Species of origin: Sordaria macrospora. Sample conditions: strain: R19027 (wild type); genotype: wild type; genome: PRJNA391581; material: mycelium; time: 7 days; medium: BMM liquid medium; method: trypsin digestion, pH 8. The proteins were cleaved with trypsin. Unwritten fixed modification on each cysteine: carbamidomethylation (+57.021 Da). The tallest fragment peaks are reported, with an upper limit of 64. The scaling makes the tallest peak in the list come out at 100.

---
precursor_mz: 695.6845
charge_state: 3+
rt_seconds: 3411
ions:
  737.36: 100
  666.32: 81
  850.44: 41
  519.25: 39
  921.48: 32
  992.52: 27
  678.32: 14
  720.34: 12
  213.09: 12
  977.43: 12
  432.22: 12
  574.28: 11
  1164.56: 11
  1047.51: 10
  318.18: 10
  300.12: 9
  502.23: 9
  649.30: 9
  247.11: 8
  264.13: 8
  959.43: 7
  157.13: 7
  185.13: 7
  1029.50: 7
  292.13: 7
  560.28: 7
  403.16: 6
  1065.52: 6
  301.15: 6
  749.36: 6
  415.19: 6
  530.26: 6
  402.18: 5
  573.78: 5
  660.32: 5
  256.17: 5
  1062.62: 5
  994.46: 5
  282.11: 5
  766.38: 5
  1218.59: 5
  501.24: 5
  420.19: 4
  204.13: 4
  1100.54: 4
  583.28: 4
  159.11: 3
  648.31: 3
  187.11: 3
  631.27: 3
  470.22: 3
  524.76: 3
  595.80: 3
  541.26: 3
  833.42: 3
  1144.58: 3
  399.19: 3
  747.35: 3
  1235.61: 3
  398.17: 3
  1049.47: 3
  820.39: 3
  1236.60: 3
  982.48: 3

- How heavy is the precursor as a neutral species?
  Neutral mass: 2084.032 Da; formula: (m/z − 1.00728) × 3.

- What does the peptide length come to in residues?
  Number of residues: 19.

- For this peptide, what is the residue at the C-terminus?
  Lysine (K).

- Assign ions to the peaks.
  [(157.13, "internal AL-CO"), (185.13, "internal AL"), (187.11, "y2-NH3"), (204.13, "y2"), (213.09, "internal PD"), (256.17, "internal AAL"), (264.13, "a2"), (282.11, "internal PDS-H2O"), (292.13, "b2"), (300.12, "internal PDS"), (301.15, "y3-NH3"), (318.18, "y3"), (399.19, "internal PDSV"), (402.18, "b3-H2O"), (403.16, "b3-NH3"), (415.19, "y4-NH3"), (420.19, "b3"), (432.22, "y4"), (470.22, "internal PDSVA"), (501.24, "y5-H2O"), (502.23, "y5-NH3"), (519.25, "y5"), (541.26, "internal PDSVAA"), (573.78, "b10-H2O 2+"), (574.28, "b10-NH3 2+"), (648.31, "y6-H2O"), (649.30, "y6-NH3"), (666.32, "y6"), (678.32, "b5-NH3"), (737.36, "y7"), (833.42, "y8-NH3"), (850.44, "y8"), (921.48, "y9"), (977.43, "b8-NH3"), (992.52, "y10"), (994.46, "b8"), (1164.56, "b10"), (1218.59, "b11-NH3"), (1235.61, "b11")]

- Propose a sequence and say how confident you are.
  QYQKFPDSVAALAFSNNGK
How sure: 0.99

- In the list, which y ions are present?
  y2, y3, y4, y5, y6, y7, y8, y9 and y10.